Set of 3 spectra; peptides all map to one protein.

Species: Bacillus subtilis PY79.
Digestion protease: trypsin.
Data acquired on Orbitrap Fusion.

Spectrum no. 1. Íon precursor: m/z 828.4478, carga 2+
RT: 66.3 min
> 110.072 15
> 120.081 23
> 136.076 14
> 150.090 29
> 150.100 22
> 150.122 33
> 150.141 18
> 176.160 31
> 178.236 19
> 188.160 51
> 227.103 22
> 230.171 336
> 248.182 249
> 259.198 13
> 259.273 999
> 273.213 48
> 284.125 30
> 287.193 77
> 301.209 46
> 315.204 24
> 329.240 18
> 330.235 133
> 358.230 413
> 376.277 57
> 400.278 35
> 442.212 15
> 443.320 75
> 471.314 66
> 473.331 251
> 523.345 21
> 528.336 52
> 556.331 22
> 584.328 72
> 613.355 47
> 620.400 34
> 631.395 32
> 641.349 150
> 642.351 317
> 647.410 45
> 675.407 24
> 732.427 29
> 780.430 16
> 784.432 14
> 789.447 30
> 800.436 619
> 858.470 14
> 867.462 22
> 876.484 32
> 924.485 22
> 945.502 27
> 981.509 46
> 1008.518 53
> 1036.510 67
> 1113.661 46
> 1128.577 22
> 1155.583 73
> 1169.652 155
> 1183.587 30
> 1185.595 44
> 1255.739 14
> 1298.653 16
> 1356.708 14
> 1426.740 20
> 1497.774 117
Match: [TMT6plex]-AGIGFGGSC[Carbamidomethyl]FPK[TMT6plex] (90%)
Assigned peaks: [(120.08, "imm(F)"), (230.17, "cleaved tag"), (273.21, "a1"), (301.21, "b1"), (330.24, "a2"), (358.23, "b2"), (376.28, "y1"), (443.32, "a3"), (471.31, "b3"), (473.33, "y2"), (528.34, "b4"), (620.40, "y3"), (647.41, "a5"), (675.41, "b5"), (732.43, "b6"), (780.43, "y4"), (789.45, "b7"), (858.47, "b8-H2O"), (867.46, "y5"), (876.48, "b8"), (924.49, "y6"), (981.51, "y7"), (1008.52, "a9"), (1036.51, "b9"), (1128.58, "y8"), (1155.58, "a10"), (1183.59, "b10"), (1185.60, "y9")]

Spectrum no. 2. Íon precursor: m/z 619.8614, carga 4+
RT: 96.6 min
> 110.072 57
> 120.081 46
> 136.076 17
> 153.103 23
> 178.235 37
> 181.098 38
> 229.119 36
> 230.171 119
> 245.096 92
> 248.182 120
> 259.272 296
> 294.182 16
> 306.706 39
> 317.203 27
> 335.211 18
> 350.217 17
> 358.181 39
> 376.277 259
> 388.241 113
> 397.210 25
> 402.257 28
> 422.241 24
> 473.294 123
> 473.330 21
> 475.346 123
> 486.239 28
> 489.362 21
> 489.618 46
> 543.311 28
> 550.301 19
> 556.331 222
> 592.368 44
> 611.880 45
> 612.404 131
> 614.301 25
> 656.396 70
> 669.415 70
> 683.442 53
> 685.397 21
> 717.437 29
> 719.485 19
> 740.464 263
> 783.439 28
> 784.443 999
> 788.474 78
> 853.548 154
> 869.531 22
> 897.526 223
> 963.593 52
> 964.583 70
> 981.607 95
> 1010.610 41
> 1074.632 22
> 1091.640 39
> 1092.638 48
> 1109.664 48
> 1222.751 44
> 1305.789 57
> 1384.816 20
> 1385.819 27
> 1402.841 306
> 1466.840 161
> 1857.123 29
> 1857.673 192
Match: [TMT6plex]-SAPALDIIPM[Oxidation]LQQLGAHVK[TMT6plex] (99%)
Assigned peaks: [(110.07, "imm(H)"), (229.12, "internal LD"), (230.17, "cleaved tag"), (245.10, "internal PM[Oxidation]"), (306.71, "y3++"), (317.20, "b1"), (358.18, "internal IPM[Oxidation]"), (376.28, "y1"), (388.24, "b2"), (397.21, "internal PALD"), (475.35, "y2"), (486.24, "internal PM[Oxidation]LQ"), (489.62, "y11+++"), (556.33, "b4"), (611.88, "y9++"), (612.40, "y3"), (614.30, "internal PM[Oxidation]LQQ"), (669.42, "b5"), (683.44, "y4"), (685.40, "y10++"), (740.46, "y5"), (784.44, "b6"), (853.55, "y6"), (869.53, "a7"), (897.53, "b7"), (964.58, "y7-NH3"), (981.61, "y7"), (1010.61, "b8"), (1092.64, "y8-NH3"), (1109.66, "y8"), (1222.75, "y9"), (1305.79, "y10-CH4SO"), (1402.84, "y11-CH4SO"), (1466.84, "y11"), (1857.12, "y15-CH4SO")]

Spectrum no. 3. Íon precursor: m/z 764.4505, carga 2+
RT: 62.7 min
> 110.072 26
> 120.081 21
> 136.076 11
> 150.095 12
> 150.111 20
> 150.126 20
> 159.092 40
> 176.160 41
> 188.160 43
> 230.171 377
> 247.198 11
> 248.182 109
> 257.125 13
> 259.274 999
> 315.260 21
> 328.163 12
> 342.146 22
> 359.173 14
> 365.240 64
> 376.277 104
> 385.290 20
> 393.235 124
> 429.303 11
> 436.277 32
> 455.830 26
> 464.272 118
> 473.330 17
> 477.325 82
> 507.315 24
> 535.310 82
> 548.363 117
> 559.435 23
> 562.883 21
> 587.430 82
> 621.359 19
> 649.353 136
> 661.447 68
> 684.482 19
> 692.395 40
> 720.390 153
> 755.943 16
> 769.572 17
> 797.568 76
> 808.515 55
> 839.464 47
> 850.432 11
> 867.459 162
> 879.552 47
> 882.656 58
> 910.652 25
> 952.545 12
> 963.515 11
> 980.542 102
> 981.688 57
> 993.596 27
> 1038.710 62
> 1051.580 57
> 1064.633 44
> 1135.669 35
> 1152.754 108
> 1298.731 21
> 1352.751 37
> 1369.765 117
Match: [TMT6plex]-YAANAFLATK[TMT6plex] (99%)
Assigned peaks: [(120.08, "imm(F)"), (136.08, "imm(Y)"), (230.17, "cleaved tag"), (257.13, "internal AAN"), (328.16, "internal AANA"), (365.24, "a1"), (376.28, "y1"), (393.24, "b1"), (436.28, "a2"), (464.27, "b2"), (477.33, "y2"), (507.32, "a3"), (535.31, "b3"), (548.36, "y3"), (621.36, "a4"), (649.35, "b4"), (661.45, "y4"), (692.40, "a5"), (720.39, "b5"), (755.94, "p-NH3++"), (808.52, "y5"), (839.46, "a6"), (850.43, "b6-NH3"), (867.46, "b6"), (879.55, "y6"), (952.55, "a7"), (963.52, "b7-NH3"), (980.54, "b7"), (993.60, "y7"), (1051.58, "b8"), (1064.63, "y8"), (1135.67, "y9")]

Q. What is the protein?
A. UDP-glucose 6-dehydrogenase TuaD (tuaD, O32271).

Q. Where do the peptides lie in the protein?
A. YAANAFLATK (206-215), AGIGFGGSCFPK (253-264), SAPALDIIPMLQQLGAHVK (329-347).

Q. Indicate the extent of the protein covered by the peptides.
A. Residues covered: 41; residues in the protein: 461; coverage: 9%.